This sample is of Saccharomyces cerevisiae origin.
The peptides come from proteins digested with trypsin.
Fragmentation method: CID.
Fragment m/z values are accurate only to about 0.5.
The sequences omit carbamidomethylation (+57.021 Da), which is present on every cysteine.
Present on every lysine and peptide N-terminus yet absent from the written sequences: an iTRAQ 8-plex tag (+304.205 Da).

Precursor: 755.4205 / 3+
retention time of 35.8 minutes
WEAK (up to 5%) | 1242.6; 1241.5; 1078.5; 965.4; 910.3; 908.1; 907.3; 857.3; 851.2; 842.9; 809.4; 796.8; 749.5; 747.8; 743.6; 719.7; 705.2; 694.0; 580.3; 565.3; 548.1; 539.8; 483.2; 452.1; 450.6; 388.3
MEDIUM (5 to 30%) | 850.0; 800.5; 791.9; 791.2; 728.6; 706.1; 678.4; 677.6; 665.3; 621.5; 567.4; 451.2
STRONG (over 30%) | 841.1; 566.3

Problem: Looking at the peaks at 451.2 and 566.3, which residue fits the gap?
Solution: Between the peaks lies a gap of 115.1, matching aspartate (D), for which the residue mass is 115.0.

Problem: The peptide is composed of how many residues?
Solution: Peptide length = 16 residues.

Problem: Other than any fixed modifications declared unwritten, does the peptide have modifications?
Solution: No modification to report.

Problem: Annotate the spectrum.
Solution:
| m/z | ion |
|---|---|
| 451.2 | y1 |
| 566.3 | y2 |
| 665.3 | y3 |
| 809.4 | y5 |
| 965.4 | b7 |
| 1078.5 | b8 |
| 539.8 | b8++ |
| 1241.5 | b9 |
| 621.5 | b9++ |
| 677.6 | b10++ |
| 728.6 | b11++ |
| 800.5 | b13++ |
| 850.0 | b14++ |
| 907.3 | b15++ |
| 747.8 | b12-H2O++ |
| 841.1 | b14-H2O++ |
| 452.1 | y1 M+1 |
| 567.4 | y2 M+1 |
| 1242.6 | b9 M+1 |

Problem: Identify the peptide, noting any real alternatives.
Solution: STMGGNLLYLTGSVDK (prob. 99%)

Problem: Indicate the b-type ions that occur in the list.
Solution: b7, b8, b9, b10, b11, b13, b14 and b15.

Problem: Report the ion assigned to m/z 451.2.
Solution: m/z 451.2 corresponds to y1, i.e. the last residue (K), charge 1+.

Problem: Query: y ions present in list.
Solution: y1, y2, y3 and y5.

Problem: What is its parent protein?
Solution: Eukaryotic peptide chain release factor GTP-binding subunit (SUP35, P05453), residues 274 to 289.